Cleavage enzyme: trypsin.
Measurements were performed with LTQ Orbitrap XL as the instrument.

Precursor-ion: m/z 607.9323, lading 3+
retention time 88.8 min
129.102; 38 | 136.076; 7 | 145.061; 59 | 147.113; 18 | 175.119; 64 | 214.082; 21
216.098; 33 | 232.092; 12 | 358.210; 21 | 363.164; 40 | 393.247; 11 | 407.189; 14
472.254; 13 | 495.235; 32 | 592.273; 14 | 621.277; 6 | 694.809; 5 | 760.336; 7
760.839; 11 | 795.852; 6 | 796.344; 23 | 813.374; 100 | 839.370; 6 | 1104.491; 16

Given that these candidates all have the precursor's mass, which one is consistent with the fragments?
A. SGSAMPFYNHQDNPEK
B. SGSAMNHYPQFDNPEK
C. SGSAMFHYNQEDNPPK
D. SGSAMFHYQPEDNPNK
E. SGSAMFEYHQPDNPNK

D, sequence SGSAMFHYQPEDNPNK. Totals of matched b and y ions: 7 for A, 7 for B, 9 for C, 13 for D and 10 for E.

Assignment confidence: 99%
Fragment ions: 147.11 [y1+] | 358.21 [y3+] | 472.25 [y4+] | 813.37 [y7+] | 407.19 [y7++] | 1104.49 [y9+] | 621.28 [y10++] | 694.81 [y11++] | 760.34 [y12++] | 795.85 [y13++] | 839.37 [y14++] | 145.06 [b2+] | 232.09 [b3+] | 129.10 [y1-H2O+] | 796.34 [y7-NH3+] | 214.08 [b3-H2O+] | 216.10 [internal GSA] | 136.08 [immonium Y] | 760.84 [y12++ isotope]